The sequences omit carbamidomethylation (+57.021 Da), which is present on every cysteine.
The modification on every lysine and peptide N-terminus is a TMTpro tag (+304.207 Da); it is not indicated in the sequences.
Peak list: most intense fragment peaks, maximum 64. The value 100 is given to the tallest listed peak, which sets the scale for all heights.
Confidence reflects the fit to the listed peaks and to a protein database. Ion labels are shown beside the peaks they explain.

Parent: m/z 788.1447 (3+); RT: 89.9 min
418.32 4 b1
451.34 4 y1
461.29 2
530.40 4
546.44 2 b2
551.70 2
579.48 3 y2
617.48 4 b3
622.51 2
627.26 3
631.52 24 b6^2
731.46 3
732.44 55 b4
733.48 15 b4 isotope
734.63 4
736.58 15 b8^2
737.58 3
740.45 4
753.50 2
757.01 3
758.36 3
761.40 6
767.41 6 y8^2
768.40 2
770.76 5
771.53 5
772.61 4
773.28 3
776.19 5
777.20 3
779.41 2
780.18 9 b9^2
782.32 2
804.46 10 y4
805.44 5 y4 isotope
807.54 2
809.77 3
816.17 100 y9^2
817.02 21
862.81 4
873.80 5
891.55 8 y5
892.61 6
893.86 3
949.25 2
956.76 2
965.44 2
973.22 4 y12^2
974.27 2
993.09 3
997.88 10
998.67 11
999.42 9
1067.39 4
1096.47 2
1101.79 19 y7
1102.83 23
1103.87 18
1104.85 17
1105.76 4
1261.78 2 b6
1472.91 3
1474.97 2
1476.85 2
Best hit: LQADPKPISPQQK (confidence 0.99)
Elemental formula: C88[13C]21H183N21[15N]6O29
Calculated mass: 2361.4202 Da
Error: -3.3 ppm
Matched intensity: 55%
Bond coverage: 10 of 12
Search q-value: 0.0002
Protein: Protein cordon-bleu (COBL, O75128)
Position in protein: 807-819
Taxon: Homo sapiens
Precursor neutral mass: 2361.412 Da

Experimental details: Derived from Homo sapiens. Experimental condition: strain: HEK293A; material: cells; extract: streptavidin pulldown of biotinylated proteins; multiplexed conditions: Galphaq(Q209L)-TurboID, Galphaq(wild type)-TurboID, TurboID-CaaX control. Proteolysis: trypsin. The mass spectrometer used was Orbitrap Fusion, with CID as the fragmentation method. Fragment tolerance: 0.5 m/z.